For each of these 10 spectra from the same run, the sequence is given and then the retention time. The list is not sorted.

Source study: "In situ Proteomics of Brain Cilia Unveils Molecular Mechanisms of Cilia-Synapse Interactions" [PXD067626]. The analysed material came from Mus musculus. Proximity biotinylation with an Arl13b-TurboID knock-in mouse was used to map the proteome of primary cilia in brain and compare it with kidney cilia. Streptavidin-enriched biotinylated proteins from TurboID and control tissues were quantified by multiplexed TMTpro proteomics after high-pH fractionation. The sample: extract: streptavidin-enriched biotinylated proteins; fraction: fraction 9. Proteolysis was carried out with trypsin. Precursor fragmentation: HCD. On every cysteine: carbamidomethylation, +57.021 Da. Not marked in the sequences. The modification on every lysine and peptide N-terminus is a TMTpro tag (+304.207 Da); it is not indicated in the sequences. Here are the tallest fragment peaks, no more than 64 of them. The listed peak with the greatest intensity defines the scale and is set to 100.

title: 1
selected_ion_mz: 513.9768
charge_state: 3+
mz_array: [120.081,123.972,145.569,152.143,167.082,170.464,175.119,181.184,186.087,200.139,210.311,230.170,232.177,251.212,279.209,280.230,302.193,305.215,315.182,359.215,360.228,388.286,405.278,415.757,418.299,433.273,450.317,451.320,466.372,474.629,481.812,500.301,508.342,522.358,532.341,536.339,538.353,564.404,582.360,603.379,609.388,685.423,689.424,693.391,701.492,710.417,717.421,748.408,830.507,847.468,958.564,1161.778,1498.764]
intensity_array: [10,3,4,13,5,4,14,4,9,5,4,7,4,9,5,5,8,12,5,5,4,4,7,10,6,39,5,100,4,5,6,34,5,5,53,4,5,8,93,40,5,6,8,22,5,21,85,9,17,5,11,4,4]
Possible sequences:
1) QVANLQMK (0.99)
Fragment annotation: 451.32: y1, 582.36: y2, 717.42: b4, 532.34: b2, 603.38: b3, 433.27: b1, 693.39: y3-NH3, 710.42: y3, 830.51: b5, 305.22: tag ion, 958.56: b6, 186.09: int. AN, 689.42: a4, 405.28: a1
Retention time: 45.0 min

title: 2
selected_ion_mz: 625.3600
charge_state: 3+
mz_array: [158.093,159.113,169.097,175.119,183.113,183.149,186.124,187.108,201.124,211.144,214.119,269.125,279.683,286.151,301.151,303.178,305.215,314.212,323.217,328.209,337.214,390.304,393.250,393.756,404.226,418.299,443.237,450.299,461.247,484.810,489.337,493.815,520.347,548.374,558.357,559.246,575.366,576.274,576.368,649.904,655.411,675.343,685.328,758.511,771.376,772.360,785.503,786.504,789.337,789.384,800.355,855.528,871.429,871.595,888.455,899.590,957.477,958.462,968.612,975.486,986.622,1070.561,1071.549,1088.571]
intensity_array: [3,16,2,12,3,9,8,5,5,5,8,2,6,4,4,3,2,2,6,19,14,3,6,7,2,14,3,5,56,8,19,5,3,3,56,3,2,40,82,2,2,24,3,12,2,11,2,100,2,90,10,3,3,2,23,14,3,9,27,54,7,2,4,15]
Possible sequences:
1) LASPLLSVNVDGTQR (0.99)
Fragment annotation: 786.50: b5, 789.38: y7, 576.37: b3, 558.36: b3-H2O, 461.25: y4, 975.49: y9, 576.27: y5, 968.61: b7-H2O, 675.34: y6, 888.46: y8, 489.34: b2, 159.11: int. SV-CO, 1088.57: y10, 418.30: b1, 899.59: b6, 175.12: y1, 758.51: a5, 772.36: y7-NH3, 958.46: y9-NH3, 183.15: int. PL-CO, 186.12: int. VN-CO, 214.12: int. VN, 986.62: b7, 211.14: int. PL, 187.11: int. SV, 201.12: int. LS, 301.15: int. SVN, 1071.55: y10-NH3, 286.15: y2-NH3, 871.43: y8-NH3, 548.37: a3, 957.48: y9-H2O, 390.30: a1, 183.11: int. LS-H2O, 443.24: y4-H2O, 303.18: y2, 559.25: y5-NH3, 158.09: y1-NH3, 771.38: y7-H2O, 871.60: a6, 1070.56: y10-H2O, 169.10: int. SV-H2O, 305.22: tag ion, 655.41: b4-H2O, 404.23: y3
Retention time: 70.0 min

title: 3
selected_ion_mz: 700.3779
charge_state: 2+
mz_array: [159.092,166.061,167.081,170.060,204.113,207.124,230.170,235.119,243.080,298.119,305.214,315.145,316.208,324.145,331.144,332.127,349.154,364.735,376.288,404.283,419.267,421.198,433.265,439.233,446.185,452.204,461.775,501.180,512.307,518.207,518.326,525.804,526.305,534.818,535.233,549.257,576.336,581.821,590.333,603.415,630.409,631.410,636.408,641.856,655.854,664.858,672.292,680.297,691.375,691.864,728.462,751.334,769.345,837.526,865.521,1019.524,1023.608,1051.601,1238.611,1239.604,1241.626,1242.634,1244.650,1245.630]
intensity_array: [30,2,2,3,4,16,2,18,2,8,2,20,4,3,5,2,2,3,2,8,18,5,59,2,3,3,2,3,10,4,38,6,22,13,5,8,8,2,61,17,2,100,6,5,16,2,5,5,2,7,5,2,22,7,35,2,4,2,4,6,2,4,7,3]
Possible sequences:
1) VNIPHWQMA (0.99)
Fragment annotation: 631.41: b3, 590.33: b7++, 433.27: b5++, 518.33: b2, 865.52: b5, 159.09: imm. W, 769.35: y6, 526.31: b6++, 315.15: int. WQ, 235.12: int. PH, 603.42: a3, 655.85: b8++, 207.12: int. PH-CO, 404.28: b1, 549.26: int. PHWQ, 837.53: a5, 691.86: prec-NH3++, 331.14: y3-H2O, 728.46: b4, 535.23: y4, 421.20: int. PHW, 672.29: y5, 680.30: int. PHWQM, 518.21: y4-NH3, 1023.61: a6, 324.15: int. HW, 446.19: int. WQM, 452.20: int. HWQ, 376.29: a1, 691.38: prec-H2O++, 349.15: y3, 1051.60: b6, 581.82: b7-NH3++, 305.21: tag ion, 332.13: y3-NH3
Retention time: 66.7 min

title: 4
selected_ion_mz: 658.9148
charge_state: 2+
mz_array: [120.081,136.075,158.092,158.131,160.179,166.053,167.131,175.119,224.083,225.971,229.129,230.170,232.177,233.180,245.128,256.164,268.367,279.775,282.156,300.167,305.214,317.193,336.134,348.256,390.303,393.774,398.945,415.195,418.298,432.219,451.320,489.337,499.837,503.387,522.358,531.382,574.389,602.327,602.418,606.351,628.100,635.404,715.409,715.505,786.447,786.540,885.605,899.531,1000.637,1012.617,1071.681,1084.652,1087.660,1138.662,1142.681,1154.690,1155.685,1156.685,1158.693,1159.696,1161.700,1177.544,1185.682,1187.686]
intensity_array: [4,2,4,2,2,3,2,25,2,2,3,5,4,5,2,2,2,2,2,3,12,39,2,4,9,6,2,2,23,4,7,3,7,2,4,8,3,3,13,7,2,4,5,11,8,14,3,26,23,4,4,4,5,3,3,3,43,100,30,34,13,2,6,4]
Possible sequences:
1) ILALAVDAAR (0.99)
Fragment annotation: 317.19: y3, 899.53: y9, 175.12: y1, 418.30: b1, 1000.64: b7, 786.54: b5, 602.42: b3, 305.21: tag ion, 715.51: b4, 390.30: a1, 786.45: y8, 531.38: b2, 715.41: y7, 158.09: y1-NH3, 1071.68: b8, 432.22: y4, 300.17: y3-NH3, 885.61: b6, 229.13: y2-NH3, 602.33: y6, 503.39: a2, 415.20: y4-NH3, 256.16: int. ALA
Retention time: 75.5 min

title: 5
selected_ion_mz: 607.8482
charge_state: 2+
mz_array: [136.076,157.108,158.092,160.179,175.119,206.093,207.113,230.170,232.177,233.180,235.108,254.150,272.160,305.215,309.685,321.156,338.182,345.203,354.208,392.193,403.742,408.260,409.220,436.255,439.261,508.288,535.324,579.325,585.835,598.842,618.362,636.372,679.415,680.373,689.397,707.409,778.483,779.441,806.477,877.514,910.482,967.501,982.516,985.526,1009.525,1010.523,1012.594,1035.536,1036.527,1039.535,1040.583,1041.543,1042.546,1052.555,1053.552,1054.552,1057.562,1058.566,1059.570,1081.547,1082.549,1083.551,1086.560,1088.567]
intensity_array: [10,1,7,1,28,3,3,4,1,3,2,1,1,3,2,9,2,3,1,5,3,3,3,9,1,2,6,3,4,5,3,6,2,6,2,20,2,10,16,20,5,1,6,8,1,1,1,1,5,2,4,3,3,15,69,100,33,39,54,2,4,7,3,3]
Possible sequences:
1) MVTAVAYR (0.99)
Fragment annotation: 175.12: y1, 707.41: b4, 877.51: b6, 806.48: b5, 779.44: y7, 136.08: imm. Y, 436.26: b1, 321.16: y2-NH3, 158.09: y1-NH3, 535.32: b2, 680.37: y6, 636.37: b3, 392.19: y3-NH3, 598.84: prec-H2O++, 1040.58: b7, 579.33: y5, 305.22: tag ion, 409.22: y3, 618.36: b3-H2O, 408.26: a1, 689.40: b4-H2O, 338.18: y2, 778.48: a5, 508.29: y4, 679.42: a4, 254.15: int. VTA-H2O, 157.11: y1-H2O, 272.16: int. VTA
Retention time: 38.1 min

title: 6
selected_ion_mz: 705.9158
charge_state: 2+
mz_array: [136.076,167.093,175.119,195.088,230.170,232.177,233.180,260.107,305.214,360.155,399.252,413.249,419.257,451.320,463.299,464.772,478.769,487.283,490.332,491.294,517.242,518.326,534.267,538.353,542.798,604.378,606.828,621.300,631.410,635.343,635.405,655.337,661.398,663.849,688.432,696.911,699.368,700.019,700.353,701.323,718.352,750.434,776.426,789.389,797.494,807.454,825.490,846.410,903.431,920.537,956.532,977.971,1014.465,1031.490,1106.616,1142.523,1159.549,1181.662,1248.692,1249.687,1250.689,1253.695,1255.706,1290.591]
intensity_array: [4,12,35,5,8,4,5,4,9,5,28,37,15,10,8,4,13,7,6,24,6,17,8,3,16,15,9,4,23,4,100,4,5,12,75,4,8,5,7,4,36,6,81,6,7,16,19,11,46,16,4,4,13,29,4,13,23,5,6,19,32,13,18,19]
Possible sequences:
1) WLGDPSK (0.99)
Fragment annotation: 635.41: y3, 776.43: b4, 491.29: b1, 920.54: y6, 807.45: y5, 604.38: b2, 451.32: y1, 305.21: tag ion, 463.30: a1, 750.43: y4, 661.40: b3, 696.91: prec-H2O++, 538.35: y2
Retention time: 53.4 min

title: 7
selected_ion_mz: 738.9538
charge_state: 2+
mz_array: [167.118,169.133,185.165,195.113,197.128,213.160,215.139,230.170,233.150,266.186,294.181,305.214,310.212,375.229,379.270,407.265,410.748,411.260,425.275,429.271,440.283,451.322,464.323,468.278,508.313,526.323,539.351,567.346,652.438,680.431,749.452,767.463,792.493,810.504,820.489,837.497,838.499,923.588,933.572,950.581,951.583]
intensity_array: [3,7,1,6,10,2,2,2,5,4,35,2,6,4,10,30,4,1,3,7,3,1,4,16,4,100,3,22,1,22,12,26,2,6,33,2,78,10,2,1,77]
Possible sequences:
1) YVISAIPPVLT (0.99)
Fragment annotation: 526.32: y5, 838.50: b5, 951.58: b6, 294.18: int. PPV, 820.49: b5-H2O, 407.27: int. IPPV, 767.46: b4, 567.35: b2, 680.43: b3, 468.28: b1, 749.45: b4-H2O, 197.13: int. PV, 923.59: a6, 429.27: y4, 169.13: int. PV-CO, 810.50: a5, 195.11: int. PP, 310.21: int. PVL, 233.15: y2, 508.31: y5-H2O, 167.12: int. PP-CO, 539.35: a2, 440.28: a1, 305.21: tag ion, 213.16: int. VI, 215.14: y2-H2O, 933.57: b6-H2O, 185.17: int. VI-CO, 411.26: y4-H2O, 652.44: a3
Retention time: 81.1 min

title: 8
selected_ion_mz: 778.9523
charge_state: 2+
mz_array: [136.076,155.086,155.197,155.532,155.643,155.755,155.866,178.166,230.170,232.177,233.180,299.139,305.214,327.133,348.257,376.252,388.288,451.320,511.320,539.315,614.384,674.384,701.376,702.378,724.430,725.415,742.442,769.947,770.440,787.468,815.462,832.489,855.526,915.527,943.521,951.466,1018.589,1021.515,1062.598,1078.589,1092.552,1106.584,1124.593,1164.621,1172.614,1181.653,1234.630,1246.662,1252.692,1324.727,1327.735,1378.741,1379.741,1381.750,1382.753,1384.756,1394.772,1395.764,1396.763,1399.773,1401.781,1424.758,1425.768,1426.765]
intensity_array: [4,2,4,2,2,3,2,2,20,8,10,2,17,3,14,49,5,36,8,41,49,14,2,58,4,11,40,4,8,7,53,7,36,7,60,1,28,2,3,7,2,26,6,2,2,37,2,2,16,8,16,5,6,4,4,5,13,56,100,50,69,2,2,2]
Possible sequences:
1) AYYLQYK (0.99)
Fragment annotation: 943.52: b5, 702.38: b3, 815.46: b4, 614.38: y2, 376.25: b1, 539.32: b2, 742.44: y3, 1181.65: y6, 855.53: y4, 451.32: y1, 1018.59: y5, 1106.58: b6, 305.21: tag ion, 674.38: a3, 348.26: a1, 725.42: y3-NH3, 770.44: prec-NH3++, 511.32: a2, 915.53: a5, 787.47: a4, 1078.59: a6, 136.08: imm. Y, 769.95: prec-H2O++, 724.43: y3-H2O, 327.13: int. YY, 299.14: int. YY-CO, 1164.62: y6-NH3
Retention time: 55.0 min

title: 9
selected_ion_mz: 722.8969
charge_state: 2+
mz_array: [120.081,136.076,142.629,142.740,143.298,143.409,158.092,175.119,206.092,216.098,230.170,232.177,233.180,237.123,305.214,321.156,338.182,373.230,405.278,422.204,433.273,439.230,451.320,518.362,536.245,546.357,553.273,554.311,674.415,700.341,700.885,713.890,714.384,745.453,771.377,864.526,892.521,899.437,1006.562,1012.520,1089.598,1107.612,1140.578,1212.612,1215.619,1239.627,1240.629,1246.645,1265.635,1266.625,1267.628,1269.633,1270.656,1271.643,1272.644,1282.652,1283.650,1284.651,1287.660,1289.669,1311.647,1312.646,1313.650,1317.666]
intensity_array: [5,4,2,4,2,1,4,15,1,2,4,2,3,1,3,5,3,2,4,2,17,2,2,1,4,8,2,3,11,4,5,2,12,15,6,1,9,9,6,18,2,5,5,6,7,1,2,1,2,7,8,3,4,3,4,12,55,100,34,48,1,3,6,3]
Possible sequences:
1) QLQAFNTYR (0.99)
Fragment annotation: 1012.52: y8, 433.27: b1, 175.12: y1, 745.45: b4, 714.38: prec-NH3++, 674.42: b3, 899.44: y7, 892.52: b5, 546.36: b2, 771.38: y6, 1006.56: b6, 120.08: imm. F, 1107.61: b7, 321.16: y2-NH3, 700.34: y5, 136.08: imm. Y, 158.09: y1-NH3, 536.25: y4-NH3, 405.28: a1, 338.18: y2, 305.21: tag ion, 439.23: y3, 553.27: y4, 422.20: y3-NH3, 1089.60: b7-H2O, 713.89: prec-H2O++, 518.36: a2, 864.53: a5
Retention time: 42.0 min

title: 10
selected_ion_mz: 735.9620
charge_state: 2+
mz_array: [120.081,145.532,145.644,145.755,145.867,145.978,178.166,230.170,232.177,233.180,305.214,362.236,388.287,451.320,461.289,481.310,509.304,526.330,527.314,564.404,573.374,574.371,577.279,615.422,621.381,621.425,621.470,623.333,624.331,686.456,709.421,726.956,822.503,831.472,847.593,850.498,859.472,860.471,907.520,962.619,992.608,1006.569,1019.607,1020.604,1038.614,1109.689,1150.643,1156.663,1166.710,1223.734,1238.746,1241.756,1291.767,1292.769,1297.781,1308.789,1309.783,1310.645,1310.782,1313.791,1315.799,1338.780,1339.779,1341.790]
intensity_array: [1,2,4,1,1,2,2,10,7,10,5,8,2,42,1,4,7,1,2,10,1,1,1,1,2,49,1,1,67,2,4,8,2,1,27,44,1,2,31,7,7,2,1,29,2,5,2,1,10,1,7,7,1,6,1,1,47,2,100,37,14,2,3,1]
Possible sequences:
1) GFDILGIK (0.99)
Fragment annotation: 624.33: b3, 621.43: y3, 850.50: b5, 451.32: y1, 907.52: b6, 1020.60: b7, 847.59: y5, 564.40: y2, 362.24: b1, 726.96: prec-H2O++, 962.62: y6, 992.61: a7, 509.30: b2, 305.21: tag ion, 1109.69: y7, 481.31: a2, 822.50: a5, 120.08: imm. F
Retention time: 76.1 min